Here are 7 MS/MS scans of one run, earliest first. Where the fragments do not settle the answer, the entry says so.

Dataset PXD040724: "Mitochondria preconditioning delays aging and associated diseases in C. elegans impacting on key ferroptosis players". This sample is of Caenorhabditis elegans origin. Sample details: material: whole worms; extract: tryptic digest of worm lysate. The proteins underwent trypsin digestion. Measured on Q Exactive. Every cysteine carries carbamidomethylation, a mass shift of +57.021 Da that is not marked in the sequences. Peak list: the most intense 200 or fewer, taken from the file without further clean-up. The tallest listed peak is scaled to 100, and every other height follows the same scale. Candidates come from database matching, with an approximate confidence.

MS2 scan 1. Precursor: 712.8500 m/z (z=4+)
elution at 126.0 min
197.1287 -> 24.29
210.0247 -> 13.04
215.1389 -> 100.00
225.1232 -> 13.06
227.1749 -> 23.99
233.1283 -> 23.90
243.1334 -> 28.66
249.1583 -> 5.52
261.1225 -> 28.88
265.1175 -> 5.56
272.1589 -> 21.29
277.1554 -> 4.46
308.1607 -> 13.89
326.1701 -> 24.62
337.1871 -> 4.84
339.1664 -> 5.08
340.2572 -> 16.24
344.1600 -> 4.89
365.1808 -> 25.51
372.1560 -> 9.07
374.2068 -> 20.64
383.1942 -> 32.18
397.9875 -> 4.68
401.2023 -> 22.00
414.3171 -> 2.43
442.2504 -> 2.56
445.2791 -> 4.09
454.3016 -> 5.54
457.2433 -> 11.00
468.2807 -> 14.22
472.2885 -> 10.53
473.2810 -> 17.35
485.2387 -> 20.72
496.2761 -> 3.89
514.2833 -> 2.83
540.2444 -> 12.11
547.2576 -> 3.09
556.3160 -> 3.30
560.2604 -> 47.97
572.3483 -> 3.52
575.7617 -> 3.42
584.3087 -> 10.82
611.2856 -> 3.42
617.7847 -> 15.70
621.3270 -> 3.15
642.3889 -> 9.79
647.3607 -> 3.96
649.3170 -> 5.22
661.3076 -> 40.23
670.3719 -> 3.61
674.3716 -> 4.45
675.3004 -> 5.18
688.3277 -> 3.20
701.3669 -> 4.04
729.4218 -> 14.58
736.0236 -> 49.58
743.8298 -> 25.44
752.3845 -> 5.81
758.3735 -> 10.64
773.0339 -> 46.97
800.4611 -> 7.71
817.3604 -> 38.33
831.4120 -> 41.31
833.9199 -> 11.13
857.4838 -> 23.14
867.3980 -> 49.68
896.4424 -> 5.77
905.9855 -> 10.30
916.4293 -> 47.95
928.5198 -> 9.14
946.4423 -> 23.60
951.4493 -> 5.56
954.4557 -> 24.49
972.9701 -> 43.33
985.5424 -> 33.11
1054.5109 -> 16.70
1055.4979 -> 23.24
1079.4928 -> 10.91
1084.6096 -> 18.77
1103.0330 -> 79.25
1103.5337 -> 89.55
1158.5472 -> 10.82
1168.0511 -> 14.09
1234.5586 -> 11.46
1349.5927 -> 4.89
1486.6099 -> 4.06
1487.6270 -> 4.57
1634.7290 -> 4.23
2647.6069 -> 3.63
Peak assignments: -
Top candidate: unknown
Part of the spectrum fits: EITGIEPYLVVFHDCKDGITPCQR, 4+, precursor 712.60. Ions: b2 243.1334, b4 401.2023, b5 514.2833, y4 560.2604, y5 661.3076, y7 831.4120, y8 946.4423, y10 1234.5586, y11 1349.5927

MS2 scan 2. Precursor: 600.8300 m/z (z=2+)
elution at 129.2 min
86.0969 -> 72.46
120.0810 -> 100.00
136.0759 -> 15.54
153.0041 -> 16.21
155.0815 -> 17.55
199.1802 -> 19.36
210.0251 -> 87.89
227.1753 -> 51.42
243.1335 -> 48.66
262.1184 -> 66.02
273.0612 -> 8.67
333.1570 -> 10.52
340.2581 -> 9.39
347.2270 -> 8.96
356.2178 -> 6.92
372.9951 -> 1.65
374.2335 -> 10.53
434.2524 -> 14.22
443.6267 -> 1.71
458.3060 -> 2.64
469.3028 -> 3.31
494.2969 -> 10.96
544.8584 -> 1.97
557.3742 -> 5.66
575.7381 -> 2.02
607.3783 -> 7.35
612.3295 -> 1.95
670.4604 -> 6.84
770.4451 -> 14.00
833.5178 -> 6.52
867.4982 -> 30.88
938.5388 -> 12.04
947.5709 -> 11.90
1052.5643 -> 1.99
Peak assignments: -
Top candidate: unknown

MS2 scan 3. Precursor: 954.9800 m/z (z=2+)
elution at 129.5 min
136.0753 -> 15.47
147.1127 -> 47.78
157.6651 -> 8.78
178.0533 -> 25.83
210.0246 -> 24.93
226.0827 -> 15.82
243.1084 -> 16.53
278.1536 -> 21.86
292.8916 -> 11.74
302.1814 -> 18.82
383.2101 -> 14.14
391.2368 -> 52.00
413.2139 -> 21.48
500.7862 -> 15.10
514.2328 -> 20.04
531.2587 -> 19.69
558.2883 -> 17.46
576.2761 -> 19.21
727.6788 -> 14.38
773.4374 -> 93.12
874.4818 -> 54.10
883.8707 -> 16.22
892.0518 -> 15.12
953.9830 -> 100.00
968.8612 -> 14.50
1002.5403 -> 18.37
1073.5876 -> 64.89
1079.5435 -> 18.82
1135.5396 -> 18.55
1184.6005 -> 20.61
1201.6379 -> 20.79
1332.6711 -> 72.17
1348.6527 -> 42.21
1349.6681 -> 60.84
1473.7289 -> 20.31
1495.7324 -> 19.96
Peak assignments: -
Top candidate: no confident match

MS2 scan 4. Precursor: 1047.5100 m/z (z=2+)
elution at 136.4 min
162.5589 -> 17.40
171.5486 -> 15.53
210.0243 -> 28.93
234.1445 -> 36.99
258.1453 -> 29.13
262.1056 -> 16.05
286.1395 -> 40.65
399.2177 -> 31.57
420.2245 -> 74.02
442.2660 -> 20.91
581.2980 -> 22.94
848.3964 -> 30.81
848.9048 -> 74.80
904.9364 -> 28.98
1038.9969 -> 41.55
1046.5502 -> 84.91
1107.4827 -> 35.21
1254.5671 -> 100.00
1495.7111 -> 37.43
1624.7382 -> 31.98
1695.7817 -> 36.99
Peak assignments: -
Top candidate: unassigned

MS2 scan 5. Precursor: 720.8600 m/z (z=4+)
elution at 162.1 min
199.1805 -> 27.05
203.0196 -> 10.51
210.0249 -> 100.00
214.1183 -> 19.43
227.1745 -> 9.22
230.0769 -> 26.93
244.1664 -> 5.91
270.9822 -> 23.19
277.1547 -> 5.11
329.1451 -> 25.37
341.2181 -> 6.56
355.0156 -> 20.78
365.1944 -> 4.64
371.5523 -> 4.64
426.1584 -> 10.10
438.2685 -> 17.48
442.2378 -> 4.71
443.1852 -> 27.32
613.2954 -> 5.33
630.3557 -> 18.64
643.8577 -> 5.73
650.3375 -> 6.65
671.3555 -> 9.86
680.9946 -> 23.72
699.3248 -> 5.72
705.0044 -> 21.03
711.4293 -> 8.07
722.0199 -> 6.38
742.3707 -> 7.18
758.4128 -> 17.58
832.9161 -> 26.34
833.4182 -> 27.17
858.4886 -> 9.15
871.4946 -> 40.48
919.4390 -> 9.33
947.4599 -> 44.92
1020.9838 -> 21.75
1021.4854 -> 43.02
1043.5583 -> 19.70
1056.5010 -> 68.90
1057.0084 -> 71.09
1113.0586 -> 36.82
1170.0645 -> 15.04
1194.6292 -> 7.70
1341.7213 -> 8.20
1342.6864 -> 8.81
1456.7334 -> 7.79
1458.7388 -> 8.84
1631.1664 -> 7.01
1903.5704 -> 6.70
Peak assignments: -
Top candidate: not identified

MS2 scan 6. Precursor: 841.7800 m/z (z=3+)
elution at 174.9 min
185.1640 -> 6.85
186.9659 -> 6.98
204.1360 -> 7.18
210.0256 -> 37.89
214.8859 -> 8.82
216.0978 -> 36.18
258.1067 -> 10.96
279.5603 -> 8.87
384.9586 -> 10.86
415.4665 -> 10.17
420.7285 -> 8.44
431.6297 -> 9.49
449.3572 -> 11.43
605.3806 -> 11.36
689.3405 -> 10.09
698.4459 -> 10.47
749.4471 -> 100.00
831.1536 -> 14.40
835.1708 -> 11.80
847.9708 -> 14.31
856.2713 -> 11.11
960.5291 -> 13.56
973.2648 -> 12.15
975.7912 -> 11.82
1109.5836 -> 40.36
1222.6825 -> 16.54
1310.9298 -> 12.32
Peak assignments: {"749.4471": "y6", "1109.5836": "y9", "1222.6825": "y10", "216.0978": "b2", "258.1067": "int QE"}
Top candidate: SQQEMIISSLLALCSIPHIQVR 60%

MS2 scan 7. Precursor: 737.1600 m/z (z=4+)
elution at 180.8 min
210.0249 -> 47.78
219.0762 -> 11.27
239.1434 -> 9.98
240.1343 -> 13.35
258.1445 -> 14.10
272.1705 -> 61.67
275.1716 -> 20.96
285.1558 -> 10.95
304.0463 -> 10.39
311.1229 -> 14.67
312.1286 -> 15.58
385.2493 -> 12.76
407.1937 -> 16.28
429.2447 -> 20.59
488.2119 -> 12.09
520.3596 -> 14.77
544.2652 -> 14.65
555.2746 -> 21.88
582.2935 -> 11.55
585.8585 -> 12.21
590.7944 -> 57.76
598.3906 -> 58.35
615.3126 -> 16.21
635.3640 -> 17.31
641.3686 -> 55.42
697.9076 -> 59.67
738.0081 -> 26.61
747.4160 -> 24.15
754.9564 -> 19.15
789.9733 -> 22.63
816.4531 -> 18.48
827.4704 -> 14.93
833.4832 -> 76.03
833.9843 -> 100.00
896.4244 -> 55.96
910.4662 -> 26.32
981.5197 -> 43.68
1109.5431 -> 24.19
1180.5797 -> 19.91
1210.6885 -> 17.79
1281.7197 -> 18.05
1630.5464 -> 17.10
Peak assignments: -
Top candidate: unknown